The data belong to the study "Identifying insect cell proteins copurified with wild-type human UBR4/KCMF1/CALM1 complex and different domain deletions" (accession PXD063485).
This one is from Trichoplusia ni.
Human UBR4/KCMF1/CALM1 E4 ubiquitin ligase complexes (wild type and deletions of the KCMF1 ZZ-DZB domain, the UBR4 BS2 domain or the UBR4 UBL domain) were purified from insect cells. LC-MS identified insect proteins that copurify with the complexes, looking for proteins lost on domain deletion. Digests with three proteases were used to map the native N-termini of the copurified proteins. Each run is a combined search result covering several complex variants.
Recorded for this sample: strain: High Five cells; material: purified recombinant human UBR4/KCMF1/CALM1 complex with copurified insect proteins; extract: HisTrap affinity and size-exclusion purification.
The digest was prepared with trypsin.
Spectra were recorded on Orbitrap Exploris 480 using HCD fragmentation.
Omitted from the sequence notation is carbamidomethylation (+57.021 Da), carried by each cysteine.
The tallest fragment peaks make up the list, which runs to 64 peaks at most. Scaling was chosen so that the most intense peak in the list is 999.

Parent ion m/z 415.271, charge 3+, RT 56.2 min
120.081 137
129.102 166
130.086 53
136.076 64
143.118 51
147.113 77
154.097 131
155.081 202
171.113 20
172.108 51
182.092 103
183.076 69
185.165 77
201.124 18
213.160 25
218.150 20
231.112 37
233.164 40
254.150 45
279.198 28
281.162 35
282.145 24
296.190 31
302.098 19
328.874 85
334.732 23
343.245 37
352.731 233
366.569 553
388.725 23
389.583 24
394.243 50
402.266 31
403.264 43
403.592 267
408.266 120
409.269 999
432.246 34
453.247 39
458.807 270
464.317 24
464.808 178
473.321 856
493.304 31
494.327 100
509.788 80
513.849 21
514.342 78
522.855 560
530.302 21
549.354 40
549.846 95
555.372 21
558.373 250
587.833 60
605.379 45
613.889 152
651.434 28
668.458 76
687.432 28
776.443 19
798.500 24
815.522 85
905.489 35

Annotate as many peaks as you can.
  120.081 F immonium
  129.102 y(1)-H2O
  130.086 y(1)-NH3
  143.118 int AV-CO
  147.113 y(1)
  171.113 int AV
  172.108 a(2)
  182.092 b(2)-H2O
  183.076 b(2)-NH3
  185.165 int VI-CO
  213.160 int VI
  281.162 b(3)-H2O
  282.145 b(3)-NH3
  334.732 y(5)-NH3²⁺
  343.245 y(5)²⁺
  394.243 b(4)-H2O
  408.266 y(6)-NH3²⁺
  409.269 precursor-H2O³⁺
  464.808 y(7)-NH3²⁺
  473.321 y(7)²⁺
  514.342 y(8)-NH3²⁺
  522.855 y(8)²⁺
  549.354 b(9)²⁺
  555.372 y(4)-NH3
  558.373 y(9)²⁺
  668.458 y(5)-NH3
  815.522 y(6)-NH3

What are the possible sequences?
QAVIFLRRIK
Match confidence: 99%

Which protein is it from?
60S ribosomal protein L4 (LOC113508986, A0A7E5X5U8), residues 169 to 178.

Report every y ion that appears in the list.
y1, y5, y7, y8 and y9.

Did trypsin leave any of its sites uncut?
2 (after R7 and R8).

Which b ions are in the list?
b9.